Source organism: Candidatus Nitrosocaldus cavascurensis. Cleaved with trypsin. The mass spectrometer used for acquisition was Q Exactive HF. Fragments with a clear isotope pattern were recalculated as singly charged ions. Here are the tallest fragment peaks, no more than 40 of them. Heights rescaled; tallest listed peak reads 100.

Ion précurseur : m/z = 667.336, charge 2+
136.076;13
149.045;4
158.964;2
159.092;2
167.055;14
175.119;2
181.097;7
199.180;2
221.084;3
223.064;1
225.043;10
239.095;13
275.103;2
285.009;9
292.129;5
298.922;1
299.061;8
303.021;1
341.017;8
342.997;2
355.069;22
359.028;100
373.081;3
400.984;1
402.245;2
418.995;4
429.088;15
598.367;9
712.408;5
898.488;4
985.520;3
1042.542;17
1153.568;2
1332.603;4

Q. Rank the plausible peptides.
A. YQGSWNPVGGLR
Confidence: firm
Alternative assignments: none

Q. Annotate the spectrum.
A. 136.076 (Y immonium), 159.092 (W immonium), 175.119 (y(1)), 275.103 (b(2)-NH3), 292.129 (b(2)), 402.245 (y(4)), 598.367 (y(6)), 712.408 (y(7)), 898.488 (y(8)), 985.520 (y(9)), 1042.542 (y(10)), 1153.568 (y(11)-NH3)

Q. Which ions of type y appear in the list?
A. y1, y4, y6, y7, y8, y9 and y10.

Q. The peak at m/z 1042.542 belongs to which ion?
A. What appears at m/z 1042.542 is y(10), namely the last 10 residues (GSWNPVGGLR), charge 1+.